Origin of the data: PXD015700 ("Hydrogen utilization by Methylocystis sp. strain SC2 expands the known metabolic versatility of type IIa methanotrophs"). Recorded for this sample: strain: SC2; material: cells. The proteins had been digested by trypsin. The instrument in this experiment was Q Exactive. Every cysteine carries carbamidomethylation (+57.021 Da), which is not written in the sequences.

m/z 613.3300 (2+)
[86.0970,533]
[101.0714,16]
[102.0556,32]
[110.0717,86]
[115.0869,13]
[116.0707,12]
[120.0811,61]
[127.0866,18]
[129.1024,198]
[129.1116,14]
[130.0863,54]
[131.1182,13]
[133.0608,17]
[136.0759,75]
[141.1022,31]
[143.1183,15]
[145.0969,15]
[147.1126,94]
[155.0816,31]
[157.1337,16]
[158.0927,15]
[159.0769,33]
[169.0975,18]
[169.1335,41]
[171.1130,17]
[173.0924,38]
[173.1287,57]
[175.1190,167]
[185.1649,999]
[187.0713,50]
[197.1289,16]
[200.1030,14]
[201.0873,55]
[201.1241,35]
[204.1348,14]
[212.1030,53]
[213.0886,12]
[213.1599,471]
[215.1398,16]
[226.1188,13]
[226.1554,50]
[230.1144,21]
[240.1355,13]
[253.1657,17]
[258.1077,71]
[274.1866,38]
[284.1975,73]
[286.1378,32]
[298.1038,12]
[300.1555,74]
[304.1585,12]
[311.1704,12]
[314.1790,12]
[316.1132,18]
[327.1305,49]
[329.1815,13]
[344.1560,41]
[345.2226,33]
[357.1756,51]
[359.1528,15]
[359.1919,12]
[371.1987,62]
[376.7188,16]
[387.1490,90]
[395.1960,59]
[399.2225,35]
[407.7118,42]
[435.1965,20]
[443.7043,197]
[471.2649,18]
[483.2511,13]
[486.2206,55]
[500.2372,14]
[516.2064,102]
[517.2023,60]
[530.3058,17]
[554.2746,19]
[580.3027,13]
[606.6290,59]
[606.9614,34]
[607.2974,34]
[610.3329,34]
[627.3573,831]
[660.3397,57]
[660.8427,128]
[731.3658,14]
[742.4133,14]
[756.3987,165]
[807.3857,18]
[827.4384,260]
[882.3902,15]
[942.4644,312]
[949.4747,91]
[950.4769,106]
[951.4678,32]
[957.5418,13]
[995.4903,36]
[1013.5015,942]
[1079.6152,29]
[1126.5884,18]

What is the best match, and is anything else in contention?
VIADAEPGQGLR
Chance of being right: 99%

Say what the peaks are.
175.1190 y1, 345.2226 y3, 530.3058 y5, 627.3573 y6, 314.1790 y6^2, 756.3987 y7, 827.4384 y8, 942.4644 y9, 1013.5015 y10, 1126.5884 y11, 213.1599 b2, 284.1975 b3, 399.2225 b4, 158.0927 y1-17, 610.3329 y6-17, 995.4903 y10-18, 185.1649 a2, 127.0866 internal PG-28, 143.1183 internal GL-28, 155.0816 internal PG, 159.0769 internal AD-28, 171.1130 internal GL, 173.0924 internal AE-28, 187.0713 internal AD, 201.0873 internal AE, 258.1077 internal ADA, 298.1038 internal DAE-18, 300.1555 internal IAD, 316.1132 internal DAE, 387.1490 internal ADAE, 86.0970 Imm-L/I, 101.0714 Imm-Q, 102.0556 Imm-E